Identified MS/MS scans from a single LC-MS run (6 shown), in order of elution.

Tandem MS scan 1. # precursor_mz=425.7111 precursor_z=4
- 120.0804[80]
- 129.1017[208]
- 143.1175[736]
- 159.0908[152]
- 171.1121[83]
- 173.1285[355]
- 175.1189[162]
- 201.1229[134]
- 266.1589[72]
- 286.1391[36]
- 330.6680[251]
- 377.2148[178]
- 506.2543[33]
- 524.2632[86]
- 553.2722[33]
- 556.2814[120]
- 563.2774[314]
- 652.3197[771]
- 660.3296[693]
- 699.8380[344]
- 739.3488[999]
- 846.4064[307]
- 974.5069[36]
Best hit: MGLDATHKWPGETTR (high)
PTMs: none
Matched intensity: 57%
Peak labels: 175.1189 -> y1, 377.2148 -> y3, 506.2543 -> y4, 563.2774 -> y5, 660.3296 -> y6, 330.6680 -> y6^2, 846.4064 -> y7, 974.5069 -> y8, 556.2814 -> y9^2, 699.8380 -> y12^2, 143.1175 -> int GL-CO, 171.1121 -> int GL, 266.1589 -> int HK, 286.1391 -> int GLD, 159.0908 -> imm(W)

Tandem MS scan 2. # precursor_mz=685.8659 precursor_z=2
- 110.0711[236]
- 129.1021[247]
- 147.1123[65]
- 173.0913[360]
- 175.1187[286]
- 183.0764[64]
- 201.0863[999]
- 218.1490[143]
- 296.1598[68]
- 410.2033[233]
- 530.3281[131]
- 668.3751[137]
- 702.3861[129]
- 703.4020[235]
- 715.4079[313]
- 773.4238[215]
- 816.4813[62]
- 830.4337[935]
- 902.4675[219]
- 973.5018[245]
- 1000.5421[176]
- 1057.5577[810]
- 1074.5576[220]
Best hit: EALGGIDGQGAALAK (high)
PTMs: none
Matched intensity: 70%
Peak labels: 147.1123 -> y1, 218.1490 -> y2, 530.3281 -> y6, 715.4079 -> y8, 830.4337 -> y9, 1000.5421 -> y11, 1057.5577 -> y12, 201.0863 -> b2, 129.1021 -> y1-H2O, 183.0764 -> b2-H2O, 296.1598 -> b3-H2O, 410.2033 -> b5-H2O, 173.0913 -> a2

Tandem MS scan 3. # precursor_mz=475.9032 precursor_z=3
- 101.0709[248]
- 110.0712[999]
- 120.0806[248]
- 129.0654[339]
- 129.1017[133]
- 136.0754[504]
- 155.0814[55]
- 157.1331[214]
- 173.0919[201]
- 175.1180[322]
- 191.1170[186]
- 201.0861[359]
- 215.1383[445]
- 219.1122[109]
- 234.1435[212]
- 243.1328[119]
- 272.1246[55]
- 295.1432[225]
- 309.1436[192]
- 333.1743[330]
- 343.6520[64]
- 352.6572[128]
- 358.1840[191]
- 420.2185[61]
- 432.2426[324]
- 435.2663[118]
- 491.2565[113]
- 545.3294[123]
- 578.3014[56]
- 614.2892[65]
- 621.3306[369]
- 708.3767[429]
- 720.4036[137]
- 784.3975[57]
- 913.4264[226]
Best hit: GAAEAIEAVAHGDSK (fairly high)
PTMs: none
Matched intensity: 29%
Peak labels: 234.1435 -> y2, 272.1246 -> y5^2, 614.2892 -> y6, 784.3975 -> y8, 913.4264 -> y9, 129.0654 -> b2, 129.1017 -> y1-H2O, 101.0709 -> a2, 110.0712 -> imm(H)

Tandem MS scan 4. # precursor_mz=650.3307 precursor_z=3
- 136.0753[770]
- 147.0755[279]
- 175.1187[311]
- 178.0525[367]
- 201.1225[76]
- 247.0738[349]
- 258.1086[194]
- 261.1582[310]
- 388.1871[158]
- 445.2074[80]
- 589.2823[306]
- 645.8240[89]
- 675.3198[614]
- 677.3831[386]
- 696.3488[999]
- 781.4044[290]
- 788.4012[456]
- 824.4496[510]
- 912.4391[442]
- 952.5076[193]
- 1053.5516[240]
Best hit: [-17.0265]-QLYGLTIASERPGHHMR (fairly high)
PTMs: cyclisation to pyroglutamate on the N-terminus
Matched intensity: 40%
Peak labels: 175.1187 -> y1, 589.2823 -> y10^2, 645.8240 -> y11^2, 696.3488 -> y12^2, 781.4044 -> y14^2, 388.1871 -> b3, 445.2074 -> b4, 136.0753 -> imm(Y)

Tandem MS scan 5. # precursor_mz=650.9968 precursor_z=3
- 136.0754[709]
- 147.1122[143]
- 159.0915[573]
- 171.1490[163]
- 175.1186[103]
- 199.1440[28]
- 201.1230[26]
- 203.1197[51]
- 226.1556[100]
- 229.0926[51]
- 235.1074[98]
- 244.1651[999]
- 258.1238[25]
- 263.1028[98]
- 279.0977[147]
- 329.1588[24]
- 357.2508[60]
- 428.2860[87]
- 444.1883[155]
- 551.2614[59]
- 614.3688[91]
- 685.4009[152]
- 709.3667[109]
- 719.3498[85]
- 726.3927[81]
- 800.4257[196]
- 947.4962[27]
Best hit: VVWNGGIYDFDAWAIPK (high)
PTMs: none
Matched intensity: 93%
Peak labels: 147.1122 -> y1, 244.1651 -> y2, 357.2508 -> y3, 428.2860 -> y4, 614.3688 -> y5, 685.4009 -> y6, 800.4257 -> y7, 947.4962 -> y8, 199.1440 -> b2, 726.3927 -> b7, 226.1556 -> y2-H2O, 709.3667 -> b7-NH3, 171.1490 -> a2, 229.0926 -> int NGG, 235.1074 -> int DF-CO, 258.1238 -> int AW, 263.1028 -> int DF, 279.0977 -> int YD, 329.1588 -> int AWA, 444.1883 -> int DAWA, 136.0754 -> imm(Y), 159.0915 -> imm(W)

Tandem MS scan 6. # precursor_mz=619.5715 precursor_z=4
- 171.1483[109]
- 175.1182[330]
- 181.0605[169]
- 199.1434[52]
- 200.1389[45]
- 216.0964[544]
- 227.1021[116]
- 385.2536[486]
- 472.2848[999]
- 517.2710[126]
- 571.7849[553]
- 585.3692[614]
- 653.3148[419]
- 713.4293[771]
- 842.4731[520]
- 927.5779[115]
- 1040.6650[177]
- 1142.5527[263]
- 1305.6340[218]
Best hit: SQPEFTRPVWEYLEGALSPLR (fairly high)
PTMs: none
Matched intensity: 70%
Peak labels: 175.1182 -> y1, 385.2536 -> y3, 472.2848 -> y4, 585.3692 -> y5, 713.4293 -> y7, 842.4731 -> y8, 216.0964 -> b2, 1142.5527 -> b20-NH3^2, 227.1021 -> int PE

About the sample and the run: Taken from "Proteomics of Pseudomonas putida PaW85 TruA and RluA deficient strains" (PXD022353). This sample is of Pseudomonas putida KT2440 origin. Conditions of this sample: strain: PaW85 (KT2440 isogenic); material: whole cells; genotype: rluA deletion; medium: M9 glucose + casamino acids; time: mid-log phase. The peptides come from proteins digested with trypsin. Instrument used: LTQ Orbitrap XL.